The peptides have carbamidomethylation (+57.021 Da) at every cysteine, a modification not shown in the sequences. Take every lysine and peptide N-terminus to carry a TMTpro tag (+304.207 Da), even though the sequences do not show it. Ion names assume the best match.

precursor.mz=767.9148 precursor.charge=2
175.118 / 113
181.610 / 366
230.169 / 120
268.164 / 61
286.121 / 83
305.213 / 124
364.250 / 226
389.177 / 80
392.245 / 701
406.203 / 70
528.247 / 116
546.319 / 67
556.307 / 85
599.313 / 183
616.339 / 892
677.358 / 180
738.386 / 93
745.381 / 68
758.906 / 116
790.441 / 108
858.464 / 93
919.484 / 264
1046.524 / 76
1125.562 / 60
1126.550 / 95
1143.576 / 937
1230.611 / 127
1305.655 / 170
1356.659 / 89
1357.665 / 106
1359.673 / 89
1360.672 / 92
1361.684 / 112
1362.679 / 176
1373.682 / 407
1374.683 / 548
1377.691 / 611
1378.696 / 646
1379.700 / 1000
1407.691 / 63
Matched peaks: y1+ 175.12; y4+ 406.20; y6+ 616.34; y7+ 745.38; y8+ 858.46; y10+ 1046.52; y11+ 1143.58; b1+ 392.25; b3+ 546.32; b4+ 677.36; b5+ 790.44; b6+ 919.48; y4-NH3+ 389.18; y6-NH3+ 599.31; y11-H2O+ 1125.56; y11-NH3+ 1126.55; a1+ 364.25; prec-H2O++ 758.91; int(PLG) 268.16; int(PGM) 286.12; int(PGMLE) 528.25; cleaved tag 305.21
Best candidate: SPGMLEPLGSSR (prob. 0.99)
Formula: C59[13C]7H112N16[15N]2O21S; Intensity explained: 49%; Bond coverage: 8 of 11; Protein: Serine/arginine repetitive matrix protein 2 (SRRM2, Q9UQ35); Residues: 2132-2143; Taxon: Homo sapiens; Measured neutral mass: 1533.815 Da

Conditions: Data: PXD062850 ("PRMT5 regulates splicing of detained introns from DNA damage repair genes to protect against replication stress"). This sample is of Homo sapiens origin. Conditions of this sample: material: Merkel cell carcinoma cells. The protein sample was treated with trypsin for digestion. Mass spectrometer: Orbitrap Eclipse. Fragmentation method: HCD.